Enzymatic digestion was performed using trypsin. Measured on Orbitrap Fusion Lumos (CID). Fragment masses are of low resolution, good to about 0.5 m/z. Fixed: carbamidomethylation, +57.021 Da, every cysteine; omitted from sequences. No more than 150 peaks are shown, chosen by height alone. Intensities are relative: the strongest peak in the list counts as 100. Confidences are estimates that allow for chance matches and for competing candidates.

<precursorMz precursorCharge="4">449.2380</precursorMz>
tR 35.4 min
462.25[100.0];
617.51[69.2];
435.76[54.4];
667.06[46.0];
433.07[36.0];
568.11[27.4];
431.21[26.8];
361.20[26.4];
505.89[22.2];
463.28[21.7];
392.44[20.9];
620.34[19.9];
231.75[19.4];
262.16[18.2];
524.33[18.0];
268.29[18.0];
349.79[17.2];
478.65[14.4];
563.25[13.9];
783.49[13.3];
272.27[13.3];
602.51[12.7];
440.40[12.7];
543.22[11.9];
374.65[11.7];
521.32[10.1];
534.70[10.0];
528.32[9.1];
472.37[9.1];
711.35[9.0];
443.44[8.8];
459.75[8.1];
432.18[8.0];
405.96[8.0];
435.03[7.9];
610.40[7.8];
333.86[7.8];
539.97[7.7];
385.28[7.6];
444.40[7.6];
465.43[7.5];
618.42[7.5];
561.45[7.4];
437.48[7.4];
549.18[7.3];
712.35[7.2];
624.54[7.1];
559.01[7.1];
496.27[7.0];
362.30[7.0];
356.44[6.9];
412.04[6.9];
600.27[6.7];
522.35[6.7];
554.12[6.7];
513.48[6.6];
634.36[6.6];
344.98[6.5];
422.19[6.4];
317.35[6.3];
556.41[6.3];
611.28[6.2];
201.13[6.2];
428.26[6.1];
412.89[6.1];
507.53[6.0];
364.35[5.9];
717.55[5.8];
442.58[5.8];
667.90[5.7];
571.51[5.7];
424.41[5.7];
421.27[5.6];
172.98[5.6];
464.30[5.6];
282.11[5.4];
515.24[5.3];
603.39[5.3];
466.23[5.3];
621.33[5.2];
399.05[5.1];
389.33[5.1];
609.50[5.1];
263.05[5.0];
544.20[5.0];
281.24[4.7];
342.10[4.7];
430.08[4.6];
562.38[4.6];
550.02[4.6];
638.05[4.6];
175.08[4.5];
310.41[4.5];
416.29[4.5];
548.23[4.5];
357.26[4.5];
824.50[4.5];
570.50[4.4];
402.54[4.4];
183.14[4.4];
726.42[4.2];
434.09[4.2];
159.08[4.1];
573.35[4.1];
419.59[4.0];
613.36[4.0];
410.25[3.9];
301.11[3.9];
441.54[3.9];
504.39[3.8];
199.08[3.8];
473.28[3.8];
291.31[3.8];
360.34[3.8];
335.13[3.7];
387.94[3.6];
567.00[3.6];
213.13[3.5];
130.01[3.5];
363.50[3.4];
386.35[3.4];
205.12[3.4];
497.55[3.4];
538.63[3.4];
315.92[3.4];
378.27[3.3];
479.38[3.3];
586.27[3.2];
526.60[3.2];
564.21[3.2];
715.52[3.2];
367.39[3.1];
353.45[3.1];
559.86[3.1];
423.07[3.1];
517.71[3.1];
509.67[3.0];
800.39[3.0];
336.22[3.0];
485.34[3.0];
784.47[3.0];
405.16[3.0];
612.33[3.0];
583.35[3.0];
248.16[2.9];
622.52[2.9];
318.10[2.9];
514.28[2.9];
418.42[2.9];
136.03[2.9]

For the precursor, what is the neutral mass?
Neutral mass = 4 × (m/z − 1.00728) = 1792.923 Da.

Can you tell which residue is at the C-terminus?
It is arginine (R).

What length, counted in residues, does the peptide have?
The peptide has 15 residues.

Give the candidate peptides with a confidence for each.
{"RVEPEHVEAWVTVSR": "high"}

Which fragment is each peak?
462.25 -> y4, 617.51 -> b10++, 667.06 -> b11++, 361.20 -> y3, 463.28 -> y4 13C, 231.75 -> y4++, 262.16 -> y2, 543.22 -> y5-H2O, 374.65 -> b6++ or y6++, 385.28 -> b3, 362.30 -> y3 13C, 544.20 -> y5-H2O 13C, 175.08 -> y1, 159.08 -> immonium W

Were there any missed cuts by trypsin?
Missed cleavage count: 1; located after R1.

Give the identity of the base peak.
The peak at m/z 462.25 comes from y4, that is, the last 4 residues (TVSR), charge 1+.

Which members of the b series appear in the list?
b3, b10 and b11.

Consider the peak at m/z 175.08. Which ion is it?
m/z: 175.08 | Ion: y1 | Description: the last residue (R), charge 1+